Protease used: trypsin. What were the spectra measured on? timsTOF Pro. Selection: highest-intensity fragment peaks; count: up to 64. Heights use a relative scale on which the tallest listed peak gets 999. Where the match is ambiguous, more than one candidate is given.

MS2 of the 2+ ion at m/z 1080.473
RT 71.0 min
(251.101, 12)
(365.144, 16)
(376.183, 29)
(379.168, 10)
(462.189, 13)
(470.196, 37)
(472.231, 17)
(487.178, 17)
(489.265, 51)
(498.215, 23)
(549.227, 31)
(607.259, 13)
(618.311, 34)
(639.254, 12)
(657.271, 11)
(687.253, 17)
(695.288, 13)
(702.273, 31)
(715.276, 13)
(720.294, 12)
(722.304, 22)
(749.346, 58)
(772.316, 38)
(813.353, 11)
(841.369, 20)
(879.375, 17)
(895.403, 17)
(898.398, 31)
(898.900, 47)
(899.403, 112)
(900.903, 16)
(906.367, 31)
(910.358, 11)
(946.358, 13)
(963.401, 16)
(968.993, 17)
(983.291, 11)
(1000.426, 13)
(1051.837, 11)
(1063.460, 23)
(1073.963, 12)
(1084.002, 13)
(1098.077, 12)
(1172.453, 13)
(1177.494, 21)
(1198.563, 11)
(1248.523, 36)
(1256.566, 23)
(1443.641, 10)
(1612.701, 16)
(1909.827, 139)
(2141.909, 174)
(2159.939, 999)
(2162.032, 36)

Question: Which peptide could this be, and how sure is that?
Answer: SYNPSGNWGDVAYMELNDK 99%

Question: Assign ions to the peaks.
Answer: 2159.939: precursor | 1909.827: y17 | 749.346: y6 | 489.265: y4 | 898.900: y16^2+ 13C | 1248.523: b12 | 618.311: y5 | 898.398: y16^2+ | 702.273: b7-H2O | 549.227: b5 | 906.367: b8 | 376.183: y3 | 1177.494: b11 | 841.369: y15-NH3^2+ | 472.231: y4-NH3 | 365.144: b3 | 963.401: b9 | 946.358: b9-NH3 | 251.101: b2 | 720.294: b7

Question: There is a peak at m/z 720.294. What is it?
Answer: Identity of m/z 720.294: b7 - the first 7 residues (SYNPSGN), charge 1+.